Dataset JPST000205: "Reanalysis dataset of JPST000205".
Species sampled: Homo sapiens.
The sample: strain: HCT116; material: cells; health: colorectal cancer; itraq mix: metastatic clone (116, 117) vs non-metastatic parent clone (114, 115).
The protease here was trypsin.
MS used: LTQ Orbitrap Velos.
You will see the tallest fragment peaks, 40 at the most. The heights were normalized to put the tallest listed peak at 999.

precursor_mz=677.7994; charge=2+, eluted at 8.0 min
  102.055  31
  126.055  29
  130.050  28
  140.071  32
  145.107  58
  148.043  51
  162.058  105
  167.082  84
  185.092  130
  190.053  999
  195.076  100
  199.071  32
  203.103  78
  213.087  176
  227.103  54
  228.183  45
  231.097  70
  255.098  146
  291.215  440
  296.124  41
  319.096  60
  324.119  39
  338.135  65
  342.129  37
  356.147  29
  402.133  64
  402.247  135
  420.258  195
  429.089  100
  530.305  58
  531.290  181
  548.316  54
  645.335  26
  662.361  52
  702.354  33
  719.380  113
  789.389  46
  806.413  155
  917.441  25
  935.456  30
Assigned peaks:
Imm-E	102.055
a1	162.058
b1	190.053
int. ET-CO	203.103
int. ET-H2O	213.087
int. ET	231.097
b2-CH4SO	255.098
y1	291.215
b2	319.096
b3-CH4SO	356.147
b3-H2O	402.133
y2-H2O	402.247
y2	420.258
y3-H2O	530.305
y3-NH3	531.290
y3	548.316
y4-NH3	645.335
y4	662.361
y5-NH3	702.354
y5	719.380
y6-NH3	789.389
y6	806.413
y7-H2O	917.441
y7	935.456
Proposed peptides: {"[Acetyl]-M[Oxidation]ETESGNQEK[iTRAQ4plex]": "very high, 99%"}
Modifications: acetylation on the N-terminus, oxidation on M1 and an iTRAQ 4-plex tag on K10
Molecular formula: C50[13C]3H87N14[15N]O24S
Calculated monoisotopic mass: 1353.5840 Da
Bonds covered: 9 of 9
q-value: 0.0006
From protein: La-related protein 7 (LARP7, Q4G0J3)
Position in protein: 1-10
Protein's organism: Homo sapiens